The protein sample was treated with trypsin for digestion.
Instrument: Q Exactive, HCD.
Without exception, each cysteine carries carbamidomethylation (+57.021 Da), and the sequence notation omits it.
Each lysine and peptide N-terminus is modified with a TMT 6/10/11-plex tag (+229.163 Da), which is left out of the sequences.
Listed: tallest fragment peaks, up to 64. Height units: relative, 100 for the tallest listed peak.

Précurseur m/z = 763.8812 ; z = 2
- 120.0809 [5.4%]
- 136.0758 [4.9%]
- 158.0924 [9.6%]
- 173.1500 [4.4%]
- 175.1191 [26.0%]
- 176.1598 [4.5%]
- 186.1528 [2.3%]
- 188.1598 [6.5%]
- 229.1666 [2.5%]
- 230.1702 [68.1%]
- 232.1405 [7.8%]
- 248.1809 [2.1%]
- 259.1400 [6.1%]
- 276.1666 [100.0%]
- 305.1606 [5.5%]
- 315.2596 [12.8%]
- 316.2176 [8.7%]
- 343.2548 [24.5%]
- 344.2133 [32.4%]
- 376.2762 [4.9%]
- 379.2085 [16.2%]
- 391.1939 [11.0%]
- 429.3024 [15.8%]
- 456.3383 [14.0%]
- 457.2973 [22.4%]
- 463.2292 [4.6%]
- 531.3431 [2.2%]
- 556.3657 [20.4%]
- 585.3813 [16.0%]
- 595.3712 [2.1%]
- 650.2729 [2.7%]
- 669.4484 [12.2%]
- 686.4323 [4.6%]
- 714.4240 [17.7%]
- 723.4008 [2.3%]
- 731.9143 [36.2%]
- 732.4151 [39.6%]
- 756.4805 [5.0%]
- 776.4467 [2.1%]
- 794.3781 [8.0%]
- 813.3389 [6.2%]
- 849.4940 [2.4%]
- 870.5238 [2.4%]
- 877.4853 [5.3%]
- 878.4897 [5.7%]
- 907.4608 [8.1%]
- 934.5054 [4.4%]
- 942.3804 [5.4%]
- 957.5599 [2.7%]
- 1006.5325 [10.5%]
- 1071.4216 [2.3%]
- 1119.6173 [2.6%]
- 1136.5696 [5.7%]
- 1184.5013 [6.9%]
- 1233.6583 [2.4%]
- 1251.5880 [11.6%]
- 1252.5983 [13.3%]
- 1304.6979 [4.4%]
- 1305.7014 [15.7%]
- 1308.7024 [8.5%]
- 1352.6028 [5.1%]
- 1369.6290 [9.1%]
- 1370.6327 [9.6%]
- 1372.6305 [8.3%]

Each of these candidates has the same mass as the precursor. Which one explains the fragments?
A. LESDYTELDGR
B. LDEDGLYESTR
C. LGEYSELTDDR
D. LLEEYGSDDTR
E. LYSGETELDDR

D: LLEEYGSDDTR. For the b and y ions, the match counts are 4 for A, 5 for B, 3 for C, 16 for D and 3 for E.

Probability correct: 99%
Fragment ions: {"175.1191": "y1", "276.1666": "y2", "391.1939": "y3", "650.2729": "y6", "813.3389": "y7", "942.3804": "y8", "1071.4216": "y9", "1184.5013": "y10", "343.2548": "b1", "456.3383": "b2", "585.3813": "b3", "714.4240": "b4", "877.4853": "b5", "934.5054": "b6", "1136.5696": "b8", "1251.5880": "b9", "158.0924": "y1-NH3", "259.1400": "y2-NH3", "315.2596": "a1", "686.4323": "a4", "849.4940": "a5", "136.0758": "Imm-Y", "230.1702": "tag ion", "878.4897": "b5 iso1", "1252.5983": "b9 iso1"}